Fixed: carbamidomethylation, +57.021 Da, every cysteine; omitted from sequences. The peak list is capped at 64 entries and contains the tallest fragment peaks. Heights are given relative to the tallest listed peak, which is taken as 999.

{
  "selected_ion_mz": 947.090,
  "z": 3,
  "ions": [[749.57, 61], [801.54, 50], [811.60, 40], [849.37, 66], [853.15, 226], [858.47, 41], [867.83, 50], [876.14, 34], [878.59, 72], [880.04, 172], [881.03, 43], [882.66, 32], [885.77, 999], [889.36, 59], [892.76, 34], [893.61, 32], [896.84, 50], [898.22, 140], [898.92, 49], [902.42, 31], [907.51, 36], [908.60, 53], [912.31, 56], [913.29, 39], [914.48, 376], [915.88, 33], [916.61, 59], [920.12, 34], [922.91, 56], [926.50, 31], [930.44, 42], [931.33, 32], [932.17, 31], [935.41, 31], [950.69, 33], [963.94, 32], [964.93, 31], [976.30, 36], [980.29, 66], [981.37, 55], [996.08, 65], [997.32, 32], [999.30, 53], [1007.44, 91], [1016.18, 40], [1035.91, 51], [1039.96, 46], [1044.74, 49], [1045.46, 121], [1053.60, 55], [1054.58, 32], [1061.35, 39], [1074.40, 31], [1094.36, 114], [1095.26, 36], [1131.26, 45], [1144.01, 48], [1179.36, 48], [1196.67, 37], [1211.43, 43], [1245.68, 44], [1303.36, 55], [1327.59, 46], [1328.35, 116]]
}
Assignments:
| m/z | ion |
|---|---|
| 749.57 | y7 |
| 878.59 | y8 +E |
| 1007.44 | y9 +E |
| 1094.36 | y19(2+) |
| 1328.35 | y24(2+) |
| 885.77 | y24(3+) |
| 880.04 | y24-18(3+) |
| 811.60 | b16-98(2+) |
| 914.48 | precursor-98(3+) |
Proposed sequence: LAPAEAVVEDN[Deamidated]QKAS[Phospho]DIEEGDEVDSK
Reliability: 60%
Competing matches: LAPAEAVVEDNQ[Deamidated]KAS[Phospho]DIEEGDEVDSK (prob. 40%)
Localization is not certain.
From protein: Nuclear pore complex protein NUP50A (NUP50A, Q9C829)
Residues: 100-125
Protein's organism: Arabidopsis thaliana

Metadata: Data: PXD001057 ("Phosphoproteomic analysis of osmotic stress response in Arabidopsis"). The sample material stems from Arabidopsis thaliana. Sample details: strain: Columbia-0; genotype: wild type; time: 10 d growth, 5 min treatment; medium: modified Murashige and Skoog liquid medium with 1% sucrose; extract: soluble fraction, phosphopeptides enriched by TiO2; fraction: SCX fraction 7. Spectrometer: LTQ Orbitrap. Expect fragment mass errors of up to 0.5 m/z.